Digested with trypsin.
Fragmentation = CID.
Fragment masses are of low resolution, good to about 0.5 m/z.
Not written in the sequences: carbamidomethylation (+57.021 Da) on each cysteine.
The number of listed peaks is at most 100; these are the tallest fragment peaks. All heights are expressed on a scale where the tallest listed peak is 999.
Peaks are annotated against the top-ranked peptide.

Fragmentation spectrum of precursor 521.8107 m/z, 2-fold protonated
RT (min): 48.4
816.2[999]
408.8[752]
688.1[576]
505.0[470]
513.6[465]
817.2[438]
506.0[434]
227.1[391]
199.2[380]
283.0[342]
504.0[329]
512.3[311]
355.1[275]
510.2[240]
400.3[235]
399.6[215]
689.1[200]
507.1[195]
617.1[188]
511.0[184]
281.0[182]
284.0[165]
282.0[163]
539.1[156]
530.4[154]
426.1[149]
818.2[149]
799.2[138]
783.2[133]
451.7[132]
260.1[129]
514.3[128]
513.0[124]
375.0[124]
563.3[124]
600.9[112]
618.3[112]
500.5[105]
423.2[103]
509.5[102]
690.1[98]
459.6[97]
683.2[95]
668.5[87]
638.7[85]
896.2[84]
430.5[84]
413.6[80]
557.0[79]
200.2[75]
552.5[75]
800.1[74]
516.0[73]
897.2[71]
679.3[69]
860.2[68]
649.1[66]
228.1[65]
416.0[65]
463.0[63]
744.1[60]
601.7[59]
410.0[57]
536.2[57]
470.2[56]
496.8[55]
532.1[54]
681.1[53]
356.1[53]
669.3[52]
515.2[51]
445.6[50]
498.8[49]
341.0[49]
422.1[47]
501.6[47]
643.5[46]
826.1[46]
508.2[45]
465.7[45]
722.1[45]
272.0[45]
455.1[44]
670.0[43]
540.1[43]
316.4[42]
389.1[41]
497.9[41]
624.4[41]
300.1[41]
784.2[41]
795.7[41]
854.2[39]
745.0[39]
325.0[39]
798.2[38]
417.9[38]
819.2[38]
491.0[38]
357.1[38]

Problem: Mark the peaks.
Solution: y2 +LK at 260.1, y3 +D at 375.0, y4 +E at 504.0, y5 +I at 617.1, y6 +A at 688.1, y7 +Q at 816.2, y7++ at 408.8, b2 +LI at 227.1, b3 +Q at 355.1, b4 +A at 426.1, b5 +I at 539.1, b7 +ED at 783.2, b8 +L at 896.2, y7-H2O at 798.2, a2 at 199.2, precursor-H2O++ at 512.3, precursor-NH3++ at 513.6, b3 isotope at 356.1, b5 isotope at 540.1, y6 isotope at 689.1, b7 isotope at 784.2, y7 isotope at 817.2

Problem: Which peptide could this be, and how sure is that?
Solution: LIQAIEDLK
Estimated probability: 99%

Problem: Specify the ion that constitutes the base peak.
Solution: The signal at m/z 816.2 is annotated y7: the last 7 residues (QAIEDLK), charge 1+.

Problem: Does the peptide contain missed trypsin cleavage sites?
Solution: No missed cleavages.

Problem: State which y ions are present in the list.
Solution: y2, y3, y4, y5, y6 and y7.